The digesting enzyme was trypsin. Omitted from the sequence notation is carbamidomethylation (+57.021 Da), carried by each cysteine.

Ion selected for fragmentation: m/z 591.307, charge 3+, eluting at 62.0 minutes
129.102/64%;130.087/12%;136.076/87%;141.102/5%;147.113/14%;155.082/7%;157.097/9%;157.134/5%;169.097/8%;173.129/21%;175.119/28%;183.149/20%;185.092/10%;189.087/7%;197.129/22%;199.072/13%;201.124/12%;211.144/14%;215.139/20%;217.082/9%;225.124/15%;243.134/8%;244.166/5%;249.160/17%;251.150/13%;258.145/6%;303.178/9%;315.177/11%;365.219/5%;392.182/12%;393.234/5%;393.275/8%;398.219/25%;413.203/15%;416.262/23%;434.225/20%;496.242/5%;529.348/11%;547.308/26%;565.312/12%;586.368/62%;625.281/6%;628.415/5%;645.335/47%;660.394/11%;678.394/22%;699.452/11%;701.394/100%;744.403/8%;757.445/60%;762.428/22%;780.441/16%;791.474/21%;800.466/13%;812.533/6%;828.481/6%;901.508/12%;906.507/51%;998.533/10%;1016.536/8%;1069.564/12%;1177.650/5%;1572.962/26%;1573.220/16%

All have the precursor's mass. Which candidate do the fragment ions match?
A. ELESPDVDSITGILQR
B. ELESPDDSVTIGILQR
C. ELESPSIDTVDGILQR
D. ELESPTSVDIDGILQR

C

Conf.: 0.99
Assignments: 175.119: y(1) | 215.139: a(2) | 225.124: b(2)-H2O | 243.134: b(2) | 303.178: y(2) | 413.203: internal-PSID | 416.262: y(3) | 529.348: y(4) | 565.312: y(10)²⁺ | 586.368: y(5) | 625.281: b(6)-H2O | 701.394: y(6) | 800.466: y(7) | 901.508: y(8) | 998.533: y(9)-H2O | 1016.536: y(9)
Further peaks fit a co-eluting peptide: IHFPLATYAPIISAEK (3+), giving 147.113: y(1) | 251.150: b(2) | 398.219: b(3) | 434.225: y(4) | 547.308: y(5) | 660.394: y(6) | 757.445: y(7) | 780.441: b(7) | 828.481: y(8)